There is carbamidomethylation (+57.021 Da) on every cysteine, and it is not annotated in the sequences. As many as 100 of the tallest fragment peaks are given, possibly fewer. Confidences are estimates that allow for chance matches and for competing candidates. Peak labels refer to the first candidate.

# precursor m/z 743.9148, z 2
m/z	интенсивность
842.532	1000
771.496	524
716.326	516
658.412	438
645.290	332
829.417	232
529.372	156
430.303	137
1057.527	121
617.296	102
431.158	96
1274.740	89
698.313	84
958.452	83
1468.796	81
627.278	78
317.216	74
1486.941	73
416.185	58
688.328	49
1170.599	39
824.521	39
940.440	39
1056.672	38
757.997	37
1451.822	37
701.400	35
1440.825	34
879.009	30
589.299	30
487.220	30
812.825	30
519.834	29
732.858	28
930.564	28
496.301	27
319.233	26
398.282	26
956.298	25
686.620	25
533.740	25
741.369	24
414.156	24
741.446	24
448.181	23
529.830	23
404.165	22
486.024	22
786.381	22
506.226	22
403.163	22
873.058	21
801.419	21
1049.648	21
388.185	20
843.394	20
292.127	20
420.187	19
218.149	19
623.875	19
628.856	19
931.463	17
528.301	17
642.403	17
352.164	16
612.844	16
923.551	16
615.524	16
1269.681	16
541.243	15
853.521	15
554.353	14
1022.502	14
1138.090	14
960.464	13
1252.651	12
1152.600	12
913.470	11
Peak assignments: 218.149 (y2 +AK); 317.216 (y3 +V); 430.303 (y4 +L); 529.372 (y5 +V); 658.412 (y6 +E); 771.496 (y7 +L); 842.532 (y8 +A); 628.856 (y10^2 +WK[Succinyl]); 645.290 (b4); 716.326 (b5 +A); 829.417 (b6 +L); 958.452 (b7 +E); 1057.527 (b8 +V); 1170.599 (b9 +L); 1269.681 (b10 +V); 824.521 (y8-H2O); 627.278 (b4-H2O); 698.313 (b5-H2O); 940.440 (b7-H2O); 1152.600 (b9-H2O); 1252.651 (b10-NH3); 617.296 (a4); 688.328 (a5); 801.419 (a6)
Proposed sequence: ETWK[Succinyl]ALEVLVAK (strong)
Modified residues: succinylation on K4; Theoretical neutral mass: 1485.8079 Da; Matched intensity: 73%; Organism: Mus musculus; Stretches of unproven order: E1-T2, W3-K4, A11-K12

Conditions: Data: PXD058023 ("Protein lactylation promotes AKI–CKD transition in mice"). Sample species: Mus musculus. Recorded for this sample: material: kidney. Digested with trypsin. Analysis was carried out on timsTOF Pro. Where isotope peaks gave a fragment's charge, it was converted to its singly charged m/z.